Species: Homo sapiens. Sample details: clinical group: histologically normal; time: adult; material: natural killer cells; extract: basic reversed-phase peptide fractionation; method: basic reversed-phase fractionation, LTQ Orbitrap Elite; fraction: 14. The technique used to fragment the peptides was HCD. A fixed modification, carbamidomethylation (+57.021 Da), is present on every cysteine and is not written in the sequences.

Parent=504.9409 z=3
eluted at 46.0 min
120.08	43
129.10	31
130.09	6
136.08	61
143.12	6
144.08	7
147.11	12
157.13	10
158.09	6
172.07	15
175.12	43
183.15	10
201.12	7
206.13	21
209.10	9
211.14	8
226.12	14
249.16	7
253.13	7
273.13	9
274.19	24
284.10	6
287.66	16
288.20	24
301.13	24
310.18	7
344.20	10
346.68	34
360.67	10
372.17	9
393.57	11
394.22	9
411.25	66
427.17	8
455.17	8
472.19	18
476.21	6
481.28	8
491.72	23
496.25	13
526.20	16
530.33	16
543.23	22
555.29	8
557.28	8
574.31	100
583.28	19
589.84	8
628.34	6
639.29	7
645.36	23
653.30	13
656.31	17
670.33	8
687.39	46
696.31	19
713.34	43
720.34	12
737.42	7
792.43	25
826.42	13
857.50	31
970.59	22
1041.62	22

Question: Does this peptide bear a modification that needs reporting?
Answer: Yes; carbamylation on the N-terminus.

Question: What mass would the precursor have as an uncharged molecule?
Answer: 1511.801 Da, calculated as (m/z − 1.00728) × 3.

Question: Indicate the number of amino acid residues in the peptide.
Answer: The peptide has 12 residues.

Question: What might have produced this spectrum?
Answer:
* (carb)-QYHALGLLYHVR - 99%

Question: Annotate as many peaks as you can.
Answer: y1 175.12, y2 274.19, y3 411.25, y3²⁺ 206.13, y4 574.31, y4²⁺ 287.66, y5 687.39, y5²⁺ 344.20, y7 857.50, y8 970.59, y9 1041.62, y10²⁺ 589.84, y10³⁺ 393.57, b1 172.07, b3 472.19, b4 543.23, b5 656.31, b6 713.34, b7 826.42, y1-NH3 158.09, y3-NH3 394.22, y4-NH3 557.28, b3-NH3 455.17, b4-NH3 526.20, b5-NH3 639.29, b6-NH3 696.31, a1 144.08, int HA 209.10, int YH-CO 273.13, int YH 301.13, int YHA 372.17, imm. Y 136.08